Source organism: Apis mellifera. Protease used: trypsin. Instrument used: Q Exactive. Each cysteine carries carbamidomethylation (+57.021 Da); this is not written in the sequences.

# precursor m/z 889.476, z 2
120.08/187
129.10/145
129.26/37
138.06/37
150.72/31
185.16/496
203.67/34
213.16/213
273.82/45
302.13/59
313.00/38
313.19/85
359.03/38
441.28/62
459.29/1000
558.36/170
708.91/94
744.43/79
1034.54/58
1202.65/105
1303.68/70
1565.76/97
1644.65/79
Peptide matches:
  VIFDTGSSNLWVPSKK (confidence 90%)
PTMs: none; Formula: C82H128N20O24; Backbone bonds with an ion: 5 of 15; Source protein: Lysosomal aspartic protease (409341, A0A7M7R743); Protein positions: 80-95; Observed mass: 1776.937 Da; Residues the ladder does not order: V1-I2, F3-T5, G6-L10, P13-K16
Ion assignments: 459.29 is y4, 558.36 is y5, 744.43 is y6, 1202.65 is y11, 213.16 is b2, 129.10 is y1-H2O, 441.28 is y4-H2O, 185.16 is a2, 313.19 is PSK internal, 120.08 is Imm-F